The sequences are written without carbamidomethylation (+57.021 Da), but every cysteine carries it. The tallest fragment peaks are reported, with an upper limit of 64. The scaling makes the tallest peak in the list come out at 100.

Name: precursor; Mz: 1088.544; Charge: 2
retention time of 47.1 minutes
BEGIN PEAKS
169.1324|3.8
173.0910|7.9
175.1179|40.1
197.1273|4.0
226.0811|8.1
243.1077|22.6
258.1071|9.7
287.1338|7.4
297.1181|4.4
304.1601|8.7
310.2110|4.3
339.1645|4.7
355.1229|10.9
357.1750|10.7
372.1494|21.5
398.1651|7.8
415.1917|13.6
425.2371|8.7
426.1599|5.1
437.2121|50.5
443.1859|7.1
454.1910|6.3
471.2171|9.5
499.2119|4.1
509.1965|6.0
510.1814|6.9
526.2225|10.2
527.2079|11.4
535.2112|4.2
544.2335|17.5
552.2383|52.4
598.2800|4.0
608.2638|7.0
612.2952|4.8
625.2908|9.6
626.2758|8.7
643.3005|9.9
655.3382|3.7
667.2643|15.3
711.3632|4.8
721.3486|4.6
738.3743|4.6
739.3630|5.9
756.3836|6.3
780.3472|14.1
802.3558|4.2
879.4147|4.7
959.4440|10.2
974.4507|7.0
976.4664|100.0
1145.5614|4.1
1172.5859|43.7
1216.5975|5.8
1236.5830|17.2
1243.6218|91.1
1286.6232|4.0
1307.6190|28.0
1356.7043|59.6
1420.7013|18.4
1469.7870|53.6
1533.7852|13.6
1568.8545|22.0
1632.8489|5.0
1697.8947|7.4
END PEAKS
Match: TANQEVLLAM(ox)LPVLDDFDR (99%)
PTMs: oxidation on M10 | Formula: C95H154N24O32S | Monoisotopic mass: 2175.0882 Da | Matched intensity: 88%
Explained peaks: 976.47 y8, 1243.62 y11-CH4SO, 1356.70 y12-CH4SO, 1469.79 y13-CH4SO, 552.24 y4, 437.21 y3, 1172.59 y10-CH4SO, 175.12 y1, 1307.62 y11, 243.11 int(NQ), 1568.85 y14-CH4SO, 372.15 int(NQE), 1420.70 y12, 544.23 b5, 1236.58 y10, 667.26 y5, 780.35 y6, 1533.79 y13, 415.19 b4, 527.21 b5-NH3, 357.18 int(QEV), 959.44 y8-NH3, 526.22 b5-H2O, 643.30 b6, 258.11 int(QE), 625.29 b6-H2O, 471.22 int(NQEV), 425.24 int(PVLD), 626.28 b6-NH3, 173.09 b2, 398.17 b4-NH3, 287.13 b3, 1697.89 y15-CH4SO, 443.19 int(ANQE), 756.38 b7, 739.36 b7-NH3, 1632.85 y14, 339.16 int(QEV-H2O), 879.41 y7, 738.37 b7-H2O, 310.21 int(LPV), 535.21 y4-NH3, 197.13 int(PV), 169.13 int(PV-CO)

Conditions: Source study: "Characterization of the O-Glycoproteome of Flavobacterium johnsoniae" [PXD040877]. The sample was taken from Flavobacterium johnsoniae UW101. Experimental condition: strain: UW101; material: soluble fraction; extract: SDS-PAGE gel bands, trypsin digest. Proteolytic enzyme: trypsin. Data were collected on Orbitrap Fusion Lumos.